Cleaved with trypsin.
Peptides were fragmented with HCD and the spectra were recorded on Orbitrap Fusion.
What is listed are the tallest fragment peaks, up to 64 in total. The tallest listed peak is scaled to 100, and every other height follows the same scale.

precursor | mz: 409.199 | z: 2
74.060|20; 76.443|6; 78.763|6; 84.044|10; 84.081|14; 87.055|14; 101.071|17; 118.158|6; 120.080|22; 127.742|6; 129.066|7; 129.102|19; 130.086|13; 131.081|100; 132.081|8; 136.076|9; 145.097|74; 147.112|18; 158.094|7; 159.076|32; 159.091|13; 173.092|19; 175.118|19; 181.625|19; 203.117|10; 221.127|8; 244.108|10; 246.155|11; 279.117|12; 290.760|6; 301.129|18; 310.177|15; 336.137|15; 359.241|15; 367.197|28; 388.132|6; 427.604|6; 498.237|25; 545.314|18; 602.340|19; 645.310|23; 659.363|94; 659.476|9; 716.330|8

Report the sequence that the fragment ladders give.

In neutral form, the 2+ precursor at m/z 409.199 has a mass of 816.383 Da.

The y-ion series, read from the C-terminus, with a start of 19.018 (water plus a proton):
y1 147.112: +128.094 = K
y2 310.177: +163.065 = Y
y3 367.197: +57.020 = G
y4 498.237: +131.040 = M
y5 645.310: +147.073 = F
Last y -> MH+ (whole peptide): 172.08 = a gap that fits A + T (order open)

The steps fix [172.08]FMGYK, where a mass stands for residues that they leave open.

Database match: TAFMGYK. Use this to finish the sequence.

172.08 = TA (calculated 172.085)
Peptide mass: 816.384 Da (calculated).

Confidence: 99%
Fragment assignments: 74.060 is a1, 84.081 is imm K-NH3, 120.080 is imm F, 129.102 is y1-H2O, 130.086 is y1-NH3, 136.076 is imm Y, 145.097 is a2, 147.112 is y1, 173.092 is b2, 310.177 is y2, 336.137 is int FMG, 367.197 is y3, 498.237 is y4, 645.310 is y5